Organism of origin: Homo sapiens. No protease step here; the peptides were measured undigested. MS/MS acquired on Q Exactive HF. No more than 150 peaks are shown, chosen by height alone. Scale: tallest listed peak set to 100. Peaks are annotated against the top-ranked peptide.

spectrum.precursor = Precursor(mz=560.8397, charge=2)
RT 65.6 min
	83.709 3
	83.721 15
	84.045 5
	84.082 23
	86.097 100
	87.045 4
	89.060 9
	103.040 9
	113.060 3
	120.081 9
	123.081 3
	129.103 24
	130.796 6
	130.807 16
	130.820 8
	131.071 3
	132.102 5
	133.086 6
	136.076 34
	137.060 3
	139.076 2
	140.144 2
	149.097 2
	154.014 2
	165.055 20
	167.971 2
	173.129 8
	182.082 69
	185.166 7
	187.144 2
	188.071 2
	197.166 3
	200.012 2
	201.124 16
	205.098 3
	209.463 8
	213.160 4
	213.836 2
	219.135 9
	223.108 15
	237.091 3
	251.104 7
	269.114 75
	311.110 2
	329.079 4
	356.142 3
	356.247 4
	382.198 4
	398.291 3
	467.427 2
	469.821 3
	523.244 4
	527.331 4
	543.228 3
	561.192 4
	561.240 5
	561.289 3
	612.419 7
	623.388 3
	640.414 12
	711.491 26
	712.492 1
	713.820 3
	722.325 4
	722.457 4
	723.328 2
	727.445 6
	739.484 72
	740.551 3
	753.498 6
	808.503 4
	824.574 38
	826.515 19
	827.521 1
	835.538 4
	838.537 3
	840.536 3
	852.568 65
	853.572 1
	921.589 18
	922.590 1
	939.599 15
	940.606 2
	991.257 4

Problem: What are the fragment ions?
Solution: y(1) +Y 182.082; y(2) +S 269.114; y(3) +L 382.198; b(3) +KIR 398.291; b(4) +E 527.331; b(5) +I 640.414; b(6) +V 739.484; b(7) +L 852.568; b(8) +S 939.599; y(2)-H2O 251.104; b(5)-NH3 623.388; b(6)-NH3 722.457; b(7)-NH3 835.538; b(8)-H2O 921.589; a(5) 612.419; a(6) 711.491; a(7) 824.574; internal-LS-CO 173.129; internal-IV-CO 185.166; internal-LS 201.124; internal-IV 213.160; immonium E-H2O 84.045; immonium K-NH3 84.082; immonium L/I 86.097; immonium Y 136.076; a(6) M+1 712.492; b(7) M+1 853.572; b(8)-H2O M+1 922.590; b(8) M+1 940.606

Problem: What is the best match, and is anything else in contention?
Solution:
- KIREIVLSY [0.99]

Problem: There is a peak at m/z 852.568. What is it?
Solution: Assignment for m/z 852.568: b(7), i.e. the first 7 residues (KIREIVL), charge 1+.

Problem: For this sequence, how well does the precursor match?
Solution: Taking 560.8399 as the calculated m/z, the error equals -0.3 ppm.

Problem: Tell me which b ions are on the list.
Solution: b3, b4, b5, b6, b7 and b8.